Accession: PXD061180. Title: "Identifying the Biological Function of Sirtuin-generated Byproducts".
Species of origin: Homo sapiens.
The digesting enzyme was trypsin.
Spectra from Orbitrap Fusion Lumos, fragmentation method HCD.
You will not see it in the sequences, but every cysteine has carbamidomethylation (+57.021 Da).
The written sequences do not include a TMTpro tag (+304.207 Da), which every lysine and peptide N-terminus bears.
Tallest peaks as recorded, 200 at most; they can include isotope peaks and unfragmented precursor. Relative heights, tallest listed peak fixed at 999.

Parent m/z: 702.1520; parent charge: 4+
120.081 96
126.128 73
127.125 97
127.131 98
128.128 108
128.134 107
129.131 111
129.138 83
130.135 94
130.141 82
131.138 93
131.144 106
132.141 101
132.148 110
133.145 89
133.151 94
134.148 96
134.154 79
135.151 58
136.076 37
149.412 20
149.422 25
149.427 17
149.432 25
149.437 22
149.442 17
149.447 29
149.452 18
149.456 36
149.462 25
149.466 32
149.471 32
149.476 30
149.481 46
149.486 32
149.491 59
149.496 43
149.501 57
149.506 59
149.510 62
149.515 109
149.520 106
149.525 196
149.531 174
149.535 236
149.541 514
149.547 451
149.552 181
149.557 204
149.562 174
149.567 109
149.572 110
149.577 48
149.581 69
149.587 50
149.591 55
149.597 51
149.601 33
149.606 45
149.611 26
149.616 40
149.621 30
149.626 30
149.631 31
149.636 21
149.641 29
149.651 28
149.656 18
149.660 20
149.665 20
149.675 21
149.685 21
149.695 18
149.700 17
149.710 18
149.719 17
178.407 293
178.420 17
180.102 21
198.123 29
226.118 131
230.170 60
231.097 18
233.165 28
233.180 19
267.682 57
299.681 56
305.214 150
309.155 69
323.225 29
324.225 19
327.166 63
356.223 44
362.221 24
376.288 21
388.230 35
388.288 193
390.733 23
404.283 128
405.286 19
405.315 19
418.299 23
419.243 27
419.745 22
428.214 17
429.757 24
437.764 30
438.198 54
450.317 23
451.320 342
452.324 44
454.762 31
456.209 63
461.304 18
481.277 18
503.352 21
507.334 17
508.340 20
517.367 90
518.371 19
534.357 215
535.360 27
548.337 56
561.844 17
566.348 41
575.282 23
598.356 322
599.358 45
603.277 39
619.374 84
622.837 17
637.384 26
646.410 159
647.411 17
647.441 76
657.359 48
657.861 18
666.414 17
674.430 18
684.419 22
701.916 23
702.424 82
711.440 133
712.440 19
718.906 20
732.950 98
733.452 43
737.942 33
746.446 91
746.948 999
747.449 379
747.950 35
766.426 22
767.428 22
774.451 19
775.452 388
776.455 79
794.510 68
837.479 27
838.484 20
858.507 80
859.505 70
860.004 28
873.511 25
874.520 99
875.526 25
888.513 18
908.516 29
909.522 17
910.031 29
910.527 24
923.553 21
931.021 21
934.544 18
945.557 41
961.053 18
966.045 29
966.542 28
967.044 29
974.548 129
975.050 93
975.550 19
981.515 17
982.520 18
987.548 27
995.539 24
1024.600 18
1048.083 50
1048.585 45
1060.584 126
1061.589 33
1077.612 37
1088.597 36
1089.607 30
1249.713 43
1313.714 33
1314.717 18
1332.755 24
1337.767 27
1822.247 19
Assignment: VLEEVADKPQTEFLM(ox)K
How sure: 99%
Modified residues: oxidation on M15; Intensity explained: 53%; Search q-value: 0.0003; Source protein: Tripartite motif-containing protein 72 (TRIM72, Q6ZMU5); Location: 225-240; Protein's organism: Homo sapiens
Assignments:
y1	451.32
y2	598.36
y2 2+	299.68
y3	711.44
y3 2+	356.22
y4	858.51
y4 2+	429.76
y5	987.55
y6	1088.60
y8	1313.71
y8 2+	657.36
y9 2+	873.51
y10 2+	931.02
b1	404.28
b2	517.37
b3	646.41
b4	775.45
b5	874.52
b6	945.56
b7	1060.58
b8 2+	746.95
b11 2+	910.03
b12 2+	974.55
b13 2+	1048.08
y2-CH4SO	534.36
y2-CH4SO 2+	267.68
y3-CH4SO	647.44
y3-CH4SO 2+	324.23
y4-CH4SO	794.51
y5-CH4SO	923.55
y6-CH4SO	1024.60
y8-CH4SO	1249.71
b8-H2O 2+	737.94
a1	376.29
PQT-H2O internal	309.16
PQT internal	327.17
PQTE internal	456.21
PQTEF internal	603.28
ADK internal	619.37
imm(F)	120.08
cleaved tag	305.21
tag reporter	126.13
tag reporter	127.13
tag reporter	127.13
tag reporter	128.13
tag reporter	128.13
tag reporter	129.13
tag reporter	129.14
tag reporter	130.14
tag reporter	130.14
tag reporter	131.14
tag reporter	131.14
tag reporter	132.14
tag reporter	132.15
tag reporter	133.15
tag reporter	133.15
tag reporter	134.15
tag reporter	134.15
tag reporter	135.15
b1 13C	405.29
y1 13C	452.32
b2 13C	518.37
y2-CH4SO 13C	535.36
y2 13C	599.36
b3 13C	647.41
y8 2+ 13C	657.86
y3 13C	712.44
b8 2+ 13C	747.45
b8 2+ 13C2	747.95
b4 13C	776.46
y4 13C	859.51
b5 13C	875.53
b11 2+ 13C	910.53
b12 2+ 13C	975.05
b12 2+ 13C2	975.55
b13 2+ 13C	1048.59
b7 13C	1061.59
y6 13C	1089.61
y8 13C	1314.72